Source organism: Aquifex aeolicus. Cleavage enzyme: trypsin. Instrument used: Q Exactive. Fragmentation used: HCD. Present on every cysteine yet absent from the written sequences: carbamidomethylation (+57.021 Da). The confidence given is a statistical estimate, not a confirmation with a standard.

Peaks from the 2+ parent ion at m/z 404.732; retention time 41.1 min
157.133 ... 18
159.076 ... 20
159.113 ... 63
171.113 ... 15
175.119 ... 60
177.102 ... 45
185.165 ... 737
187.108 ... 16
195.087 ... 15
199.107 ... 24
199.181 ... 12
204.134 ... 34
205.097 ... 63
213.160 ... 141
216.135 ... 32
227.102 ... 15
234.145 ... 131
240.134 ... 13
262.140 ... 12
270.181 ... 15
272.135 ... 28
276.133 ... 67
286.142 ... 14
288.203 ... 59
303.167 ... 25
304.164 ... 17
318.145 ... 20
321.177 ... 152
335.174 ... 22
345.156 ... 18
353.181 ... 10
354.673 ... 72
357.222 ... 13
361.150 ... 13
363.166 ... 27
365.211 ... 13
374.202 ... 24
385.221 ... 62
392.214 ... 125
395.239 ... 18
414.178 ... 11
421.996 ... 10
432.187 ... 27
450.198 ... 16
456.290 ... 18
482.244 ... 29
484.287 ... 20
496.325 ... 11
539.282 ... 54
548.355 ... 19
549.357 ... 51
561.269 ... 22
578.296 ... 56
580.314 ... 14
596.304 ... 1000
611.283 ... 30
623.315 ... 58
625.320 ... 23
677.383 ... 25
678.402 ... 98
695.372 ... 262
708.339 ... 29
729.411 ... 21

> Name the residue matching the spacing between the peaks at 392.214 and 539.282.
Difference 147.068, in line with phenylalanine (F) (residue mass 147.068).

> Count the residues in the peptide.
It contains 8 residues.

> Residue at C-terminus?
Lysine, written K.

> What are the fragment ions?
m/z 234.145: y2+
m/z 321.177: y3+
m/z 392.214: y4+
m/z 539.282: y5+
m/z 596.304: y6+
m/z 695.372: y7+
m/z 213.160: b2+
m/z 270.181: b3+
m/z 216.135: y2-H2O+
m/z 303.167: y3-H2O+
m/z 374.202: y4-H2O+
m/z 578.296: y6-H2O+
m/z 185.165: a2+
m/z 159.076: internal-AS
m/z 177.102: internal-GF-CO
m/z 205.097: internal-GF
m/z 276.133: internal-GFA
m/z 304.164: internal-VGF
m/z 363.166: internal-GFAS

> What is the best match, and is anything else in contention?
LVGFASSK
Confidence in the match: firm, 99%
Alternative assignments: none close

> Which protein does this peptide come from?
DNA-directed RNA polymerase subunit beta (rpoB, O67762), residues 298 to 305.

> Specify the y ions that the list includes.
y2, y3, y4, y5, y6 and y7.

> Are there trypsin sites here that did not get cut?
It has none.